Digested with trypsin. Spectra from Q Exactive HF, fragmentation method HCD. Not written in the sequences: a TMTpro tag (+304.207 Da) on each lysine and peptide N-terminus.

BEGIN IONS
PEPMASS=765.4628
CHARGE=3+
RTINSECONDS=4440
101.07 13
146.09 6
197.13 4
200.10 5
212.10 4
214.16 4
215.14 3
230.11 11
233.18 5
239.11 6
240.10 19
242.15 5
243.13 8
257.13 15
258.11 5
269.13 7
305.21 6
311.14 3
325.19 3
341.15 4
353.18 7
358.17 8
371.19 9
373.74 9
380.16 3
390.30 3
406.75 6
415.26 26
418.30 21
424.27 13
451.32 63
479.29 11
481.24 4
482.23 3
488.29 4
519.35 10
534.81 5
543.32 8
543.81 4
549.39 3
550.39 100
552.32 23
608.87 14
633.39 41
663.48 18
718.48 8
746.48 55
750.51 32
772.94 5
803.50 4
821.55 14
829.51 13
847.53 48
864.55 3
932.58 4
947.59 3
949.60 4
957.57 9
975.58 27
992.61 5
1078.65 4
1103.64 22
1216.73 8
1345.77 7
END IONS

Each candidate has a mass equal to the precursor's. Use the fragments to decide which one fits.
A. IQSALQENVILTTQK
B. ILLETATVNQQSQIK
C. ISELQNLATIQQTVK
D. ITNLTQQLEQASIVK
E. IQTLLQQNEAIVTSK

The peptide is ITNLTQQLEQASIVK (D). Count of matched b and y ions: 3 for A, 2 for B, 3 for C, 16 for D and 2 for E.

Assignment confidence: very high
Interpreted peaks:
  101.07 immonium Q
  197.13 internal LT-H2O
  200.10 internal QA
  212.10 internal TQ-H2O
  214.16 internal QL-CO
  215.14 internal LT
  230.11 internal TQ
  240.10 internal EQ-H2O
  242.15 internal QL
  243.13 internal LE
  257.13 internal QQ
  258.11 internal EQ
  305.21 whole tag
  353.18 internal QLE-H2O
  358.17 internal TQQ
  371.19 internal QLE
  390.30 a_1
  418.30 b_1
  451.32 y_1
  519.35 b_2
  550.39 y_2
  633.39 b_3
  663.48 y_3
  718.48 a_4
  746.48 b_4
  750.51 y_4
  821.55 y_5
  829.51 b_5-H2O
  847.53 b_5
  932.58 y_6-NH3
  947.59 a_6
  949.60 y_6
  957.57 b_6-H2O
  975.58 b_6
  1078.65 y_7
  1103.64 b_7
  1216.73 b_8
  1345.77 b_9